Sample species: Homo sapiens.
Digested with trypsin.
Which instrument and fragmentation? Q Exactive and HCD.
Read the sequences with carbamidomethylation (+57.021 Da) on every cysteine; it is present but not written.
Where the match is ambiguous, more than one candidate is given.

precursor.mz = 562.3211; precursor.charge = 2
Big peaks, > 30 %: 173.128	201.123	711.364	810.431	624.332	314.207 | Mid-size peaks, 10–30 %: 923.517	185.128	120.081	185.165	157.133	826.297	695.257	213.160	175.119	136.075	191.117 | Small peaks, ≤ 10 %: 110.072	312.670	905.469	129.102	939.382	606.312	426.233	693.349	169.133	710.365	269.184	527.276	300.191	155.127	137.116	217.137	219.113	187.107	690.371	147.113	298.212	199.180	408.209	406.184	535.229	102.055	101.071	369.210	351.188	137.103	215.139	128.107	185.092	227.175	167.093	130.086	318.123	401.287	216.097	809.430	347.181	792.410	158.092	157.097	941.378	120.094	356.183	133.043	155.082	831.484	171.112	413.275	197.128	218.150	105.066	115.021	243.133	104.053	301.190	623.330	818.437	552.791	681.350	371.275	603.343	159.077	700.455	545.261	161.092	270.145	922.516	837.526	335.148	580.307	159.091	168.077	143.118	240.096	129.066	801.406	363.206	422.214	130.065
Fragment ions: {"185.128": "y1", "369.210": "y3", "426.233": "y4", "527.276": "y5", "624.332": "y6", "312.670": "y6++", "711.364": "y7", "356.183": "y7++", "810.431": "y8", "923.517": "y9", "201.123": "b2", "314.207": "b3", "413.275": "b4", "693.349": "y7-H2O", "347.181": "y7-H2O++", "173.128": "a2", "155.082": "internal GP", "157.097": "internal SP-CO", "159.077": "internal TG", "185.092": "internal SP", "185.165": "internal LV-CO", "187.107": "internal VS", "199.180": "internal IL-CO", "213.160": "internal LV", "227.175": "internal IL", "300.191": "internal LVS"}
Suggested sequence: SILVSPTGPSR[+10.0083]
Estimated probability: 99%
Modifications: a heavy SILAC label on R11 | Chemical formula: C42[13C]6H84N10[15N]4O16 | Monoisotopic mass: 1122.6272 Da | Error: +0.4 ppm | Bonds covered: 8 of 10 | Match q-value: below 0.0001 | Organism: Homo sapiens | Stretches of unproven order: S1-I2, P9-S10